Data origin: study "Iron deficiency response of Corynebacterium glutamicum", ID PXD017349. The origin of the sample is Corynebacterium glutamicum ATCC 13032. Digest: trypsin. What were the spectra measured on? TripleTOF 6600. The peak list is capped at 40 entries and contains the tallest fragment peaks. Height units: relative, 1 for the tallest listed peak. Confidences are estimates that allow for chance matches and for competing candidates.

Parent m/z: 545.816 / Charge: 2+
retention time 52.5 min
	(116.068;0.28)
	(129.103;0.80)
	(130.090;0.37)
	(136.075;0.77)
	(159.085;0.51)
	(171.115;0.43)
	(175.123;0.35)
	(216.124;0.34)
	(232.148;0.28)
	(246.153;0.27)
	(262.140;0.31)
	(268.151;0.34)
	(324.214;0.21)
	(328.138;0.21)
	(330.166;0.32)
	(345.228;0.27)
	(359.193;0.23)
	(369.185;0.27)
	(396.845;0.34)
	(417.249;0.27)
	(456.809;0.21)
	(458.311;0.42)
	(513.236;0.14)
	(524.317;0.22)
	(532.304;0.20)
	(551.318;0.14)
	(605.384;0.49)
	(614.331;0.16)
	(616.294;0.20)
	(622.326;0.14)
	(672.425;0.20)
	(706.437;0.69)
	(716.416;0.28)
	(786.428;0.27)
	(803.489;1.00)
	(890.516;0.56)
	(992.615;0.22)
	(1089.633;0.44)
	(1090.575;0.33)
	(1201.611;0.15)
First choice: VTSPTFVIAR
Match confidence: 0.98
Theoretical neutral mass: 1089.6182 Da | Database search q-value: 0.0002 | Protein: tRNA threonylcarbamoyladenosine biosynthesis protein TsaE (Cgl0589, Q8NSS9) | Organism: Corynebacterium glutamicum | Precursor neutral mass: 1089.617 Da | Stretches of unproven order: V1-T2, V7-I8
Peaks accounted for:
175.123: y1
246.153: y2
458.311: y4
605.384: y5
706.437: y6
803.489: y7
890.516: y8